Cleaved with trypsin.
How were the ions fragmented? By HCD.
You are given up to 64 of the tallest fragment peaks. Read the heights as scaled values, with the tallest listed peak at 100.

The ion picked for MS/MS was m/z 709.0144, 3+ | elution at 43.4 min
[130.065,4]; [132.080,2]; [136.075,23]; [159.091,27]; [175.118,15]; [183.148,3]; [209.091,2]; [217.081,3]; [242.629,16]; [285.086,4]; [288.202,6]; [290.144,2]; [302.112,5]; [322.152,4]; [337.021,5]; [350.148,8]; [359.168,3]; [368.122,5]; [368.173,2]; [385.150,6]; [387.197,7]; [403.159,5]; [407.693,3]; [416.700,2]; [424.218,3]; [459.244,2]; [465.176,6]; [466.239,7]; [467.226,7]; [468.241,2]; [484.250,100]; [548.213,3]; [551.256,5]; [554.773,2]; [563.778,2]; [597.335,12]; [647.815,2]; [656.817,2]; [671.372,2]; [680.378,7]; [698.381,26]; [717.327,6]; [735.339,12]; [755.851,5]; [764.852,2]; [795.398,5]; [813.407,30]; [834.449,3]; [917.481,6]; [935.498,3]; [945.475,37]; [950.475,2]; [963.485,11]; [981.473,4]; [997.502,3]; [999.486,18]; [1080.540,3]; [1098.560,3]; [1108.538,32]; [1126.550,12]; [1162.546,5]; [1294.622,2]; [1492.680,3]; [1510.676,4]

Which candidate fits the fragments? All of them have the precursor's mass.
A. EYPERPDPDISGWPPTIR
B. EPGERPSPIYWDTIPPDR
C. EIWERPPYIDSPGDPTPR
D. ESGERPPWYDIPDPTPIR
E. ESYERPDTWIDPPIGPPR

Pick B, EPGERPSPIYWDTIPPDR. Looking at matched b and y ions, we get 2 for A, 15 for B, 1 for C, 4 for D and 2 for E.

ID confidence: near certain
Interpreted peaks:
136.075  imm Y
159.091  imm W
175.118  y1
209.091  b2-H2O
217.081  internal-DT
242.629  y4++
290.144  y2
302.112  internal-WD
322.152  internal-YW-CO
350.148  internal-YW
368.173  b7-H2O++
385.150  internal-WDT-H2O
387.197  y3
403.159  internal-WDT
416.700  b8-H2O++
465.176  internal-YWD
466.239  y4-H2O
467.226  y4-NH3
484.250  y4
551.256  b5-H2O
554.773  b10-H2O++
563.778  b10++
597.335  y5
647.815  b11-H2O++
656.817  b11++
698.381  y6
735.339  b7-H2O
755.851  b13-H2O++
764.852  b13++
795.398  y7-H2O
813.407  y7
945.475  b9-H2O
963.485  b9
981.473  y8-H2O
999.486  y8
1098.560  a10
1108.538  b10-H2O
1126.550  b10
1162.546  y9
1294.622  b11-H2O